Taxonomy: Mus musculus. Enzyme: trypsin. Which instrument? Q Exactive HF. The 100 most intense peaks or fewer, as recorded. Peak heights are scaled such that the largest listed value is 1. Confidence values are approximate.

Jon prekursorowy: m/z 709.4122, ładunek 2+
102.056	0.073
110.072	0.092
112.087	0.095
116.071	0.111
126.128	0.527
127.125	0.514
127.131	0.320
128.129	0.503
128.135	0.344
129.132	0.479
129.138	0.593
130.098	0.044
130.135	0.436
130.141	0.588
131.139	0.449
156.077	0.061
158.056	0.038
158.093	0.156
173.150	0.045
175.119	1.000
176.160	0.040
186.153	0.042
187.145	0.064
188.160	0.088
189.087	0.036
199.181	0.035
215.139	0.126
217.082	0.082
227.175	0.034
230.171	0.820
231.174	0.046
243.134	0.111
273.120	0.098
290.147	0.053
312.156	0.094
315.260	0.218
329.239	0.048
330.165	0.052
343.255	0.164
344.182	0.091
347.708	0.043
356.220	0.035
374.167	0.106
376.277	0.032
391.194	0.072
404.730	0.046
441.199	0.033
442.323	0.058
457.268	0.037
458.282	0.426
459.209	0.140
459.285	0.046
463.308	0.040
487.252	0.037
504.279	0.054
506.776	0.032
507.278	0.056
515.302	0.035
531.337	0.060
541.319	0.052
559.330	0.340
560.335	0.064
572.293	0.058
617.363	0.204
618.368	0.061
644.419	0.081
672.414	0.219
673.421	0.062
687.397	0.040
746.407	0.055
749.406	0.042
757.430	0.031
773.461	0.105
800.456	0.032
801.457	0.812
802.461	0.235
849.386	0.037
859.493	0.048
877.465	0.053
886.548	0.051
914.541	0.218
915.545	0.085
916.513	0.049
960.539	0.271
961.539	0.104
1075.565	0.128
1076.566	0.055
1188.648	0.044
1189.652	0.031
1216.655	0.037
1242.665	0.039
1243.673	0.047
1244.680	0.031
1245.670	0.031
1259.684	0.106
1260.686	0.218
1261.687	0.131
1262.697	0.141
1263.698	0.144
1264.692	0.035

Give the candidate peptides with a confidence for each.
* (+229.16)-IDTIEIITDR [0.99]

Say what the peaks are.
175.119 y1; 290.147 y2; 391.194 y3; 504.279 y4; 617.363 y5; 746.407 y6; 859.493 y7; 960.539 y8; 1075.565 y9; 343.255 b1; 458.282 b2; 559.330 b3; 672.414 b4; 801.457 b5; 914.541 b6; 158.093 y1-NH3; 273.120 y2-NH3; 374.167 y3-NH3; 487.252 y4-NH3; 541.319 b3-H2O; 315.260 a1; 531.337 a3; 644.419 a4; 773.461 a5; 886.548 a6; 187.145 int(TI-CO); 189.087 int(DT-CO); 199.181 int(II-CO); 215.139 int(TI); 217.082 int(DT); 227.175 int(II); 243.134 int(IE); 312.156 int(DTI-H2O); 330.165 int(DTI); 344.182 int(TIE); 356.220 int(IEI); 457.268 int(TIEI); 459.209 int(DTIE); 102.056 E immonium; 112.087 R-NH3 immonium; 230.171 whole tag; 126.128 reporter ion; 127.125 reporter ion; 127.131 reporter ion; 128.129 reporter ion; 128.135 reporter ion; 129.132 reporter ion; 129.138 reporter ion; 130.135 reporter ion; 130.141 reporter ion; 131.139 reporter ion; 231.174 whole tag isotope; 459.285 b2 isotope; 560.335 b3 isotope; 618.368 y5 isotope; 673.421 b4 isotope; 802.461 b5 isotope; 915.545 b6 isotope; 961.539 y8 isotope; 1076.566 y9 isotope

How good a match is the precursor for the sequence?
The theoretical value, m/z 709.4086, yields a relative error of +5.0 ppm.